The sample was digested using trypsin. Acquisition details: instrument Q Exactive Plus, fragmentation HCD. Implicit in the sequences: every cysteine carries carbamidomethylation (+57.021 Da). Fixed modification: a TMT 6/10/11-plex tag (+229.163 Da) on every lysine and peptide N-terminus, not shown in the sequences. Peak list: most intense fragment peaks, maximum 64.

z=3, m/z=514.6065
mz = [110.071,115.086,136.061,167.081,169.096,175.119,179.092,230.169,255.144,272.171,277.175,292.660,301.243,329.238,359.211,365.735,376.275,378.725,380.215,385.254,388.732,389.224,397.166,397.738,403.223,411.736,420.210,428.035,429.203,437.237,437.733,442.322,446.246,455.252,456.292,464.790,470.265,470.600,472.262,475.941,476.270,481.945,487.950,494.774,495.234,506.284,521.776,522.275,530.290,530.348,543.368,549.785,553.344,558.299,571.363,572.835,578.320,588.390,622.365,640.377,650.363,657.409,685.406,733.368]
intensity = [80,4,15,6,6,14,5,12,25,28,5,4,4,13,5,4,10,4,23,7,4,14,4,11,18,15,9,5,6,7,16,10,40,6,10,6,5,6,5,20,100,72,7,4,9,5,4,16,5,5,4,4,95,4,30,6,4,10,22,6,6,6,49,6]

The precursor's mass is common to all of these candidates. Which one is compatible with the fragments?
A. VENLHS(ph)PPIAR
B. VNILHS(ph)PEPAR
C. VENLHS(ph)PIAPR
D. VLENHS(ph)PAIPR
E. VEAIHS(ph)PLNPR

Choose D, VLENHS(ph)PAIPR. The number of matched b and y ions is 9 for A, 2 for B, 10 for C, 13 for D and 3 for E.

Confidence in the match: secure, 99%
Peaks accounted for: 553.344 [y5], 110.071 [immonium H], 481.945 [precursor-H3PO4+++], 685.406 [b4], 446.246 [b6-H3PO4++], 571.363 [b3], 272.171 [y2], 255.144 [y2-NH3], 380.215 [y7-H3PO4++], 622.365 [y6-H3PO4], 403.223 [b5-NH3++], 411.736 [b5++], 175.119 [y1], 329.238 [b1], 230.169 [intact tag], 456.292 [y4], 442.322 [b2], 495.234 [b6++], 437.237 [y8-H3PO4++], 385.254 [y3], 657.409 [a4], 429.203 [y7++], 169.096 [int PA], 277.175 [y5++], 530.290 [b8-H3PO4++], 558.299 [y10-H3PO4++], 301.243 [a1], 494.774 [b7-H3PO4++], 543.368 [a3]